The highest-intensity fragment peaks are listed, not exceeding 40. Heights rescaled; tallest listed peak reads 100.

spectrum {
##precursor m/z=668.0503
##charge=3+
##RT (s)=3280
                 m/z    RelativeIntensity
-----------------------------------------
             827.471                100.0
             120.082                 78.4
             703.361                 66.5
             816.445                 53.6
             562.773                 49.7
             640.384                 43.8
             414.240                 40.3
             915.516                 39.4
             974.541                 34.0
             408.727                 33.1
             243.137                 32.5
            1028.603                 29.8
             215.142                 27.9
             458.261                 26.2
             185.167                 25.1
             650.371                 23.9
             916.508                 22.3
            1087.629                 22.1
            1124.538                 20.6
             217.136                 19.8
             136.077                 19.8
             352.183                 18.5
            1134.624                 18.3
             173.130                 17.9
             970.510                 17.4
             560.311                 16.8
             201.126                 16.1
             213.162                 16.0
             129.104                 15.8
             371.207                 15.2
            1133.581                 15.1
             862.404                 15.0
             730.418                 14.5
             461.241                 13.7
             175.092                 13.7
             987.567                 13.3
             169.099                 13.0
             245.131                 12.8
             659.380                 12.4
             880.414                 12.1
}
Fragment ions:
y4 461.241
y5 +V 560.311
y6 +V 659.380
y7 +A 730.418
y8 +P 827.471
y8++ 414.240
y9 +F 974.541
y10 +L 1087.629
b6 703.361
b6++ 352.183
b7 +I 816.445
b7++ 408.727
b8 +V 915.516
b8++ 458.261
b9 +L 1028.603
y1-H2O 129.104
int. PA 169.099
int. IV-CO 185.167
int. IV 213.162
int. FP-CO 217.136
int. FP 245.131
Imm-F 120.082
Imm-Y 136.077
Proposed peptides:
* RYPSAQIVLFPAVVQGEK | firm
Chemical formula: C93H148N24O25; Calculated monoisotopic mass: 2001.1047 Da; Explained intensity: 66%; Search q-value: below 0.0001; Protein match: Exodeoxyribonuclease 7 large subunit (xseA, A0A9Q3XSM0); Organism: Leuconostoc gasicomitatum; Precursor neutral mass: 2001.129 Da

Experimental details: Recorded for this sample: material: bacterial cells; medium: meat simulation medium; time: exponential growth phase. Digestion protease: trypsin. The instrument in this experiment was Q Exactive HF-X; ions were fragmented by HCD.